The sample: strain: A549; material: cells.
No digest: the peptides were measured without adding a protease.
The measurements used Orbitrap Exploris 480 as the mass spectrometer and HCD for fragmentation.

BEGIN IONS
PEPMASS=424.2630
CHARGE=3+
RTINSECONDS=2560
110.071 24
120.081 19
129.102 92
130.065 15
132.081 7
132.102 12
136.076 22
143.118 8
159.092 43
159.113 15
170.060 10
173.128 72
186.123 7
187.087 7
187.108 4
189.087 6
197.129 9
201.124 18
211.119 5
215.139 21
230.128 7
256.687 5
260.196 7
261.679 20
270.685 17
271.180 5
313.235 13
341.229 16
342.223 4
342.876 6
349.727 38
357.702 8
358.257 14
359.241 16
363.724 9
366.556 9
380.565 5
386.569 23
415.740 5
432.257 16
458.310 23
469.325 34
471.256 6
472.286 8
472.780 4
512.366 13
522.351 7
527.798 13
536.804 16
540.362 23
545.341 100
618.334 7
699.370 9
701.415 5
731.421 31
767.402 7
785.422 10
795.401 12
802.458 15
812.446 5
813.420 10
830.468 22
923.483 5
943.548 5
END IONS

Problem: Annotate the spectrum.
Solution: {"y1+": 132.102, "y3+": 359.241, "y4+": 458.310, "y5+": 545.341, "y6+": 731.421, "y7+": 802.458, "b3+": 341.229, "b4+": 469.325, "b5+": 540.362, "b5++": 270.685, "b6++": 363.724, "y2-NH3+": 271.180, "y6-NH3++": 357.702, "b2-NH3+": 211.119, "b5-H2O+": 522.351, "b5-H2O++": 261.679, "a3+": 313.235, "a5+": 512.366, "immonium W": 159.092}

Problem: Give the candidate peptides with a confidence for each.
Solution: RALKAWSVARL
Probability: 0.99

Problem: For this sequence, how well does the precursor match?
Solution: A theoretical m/z of 424.2629 puts the error at +0.2 ppm.

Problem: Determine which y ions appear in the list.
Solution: y1, y3, y4, y5, y6 and y7.

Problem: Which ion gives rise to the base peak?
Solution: That's y5+ at m/z 545.341, in other words the last 5 residues (SVARL), charge 1+.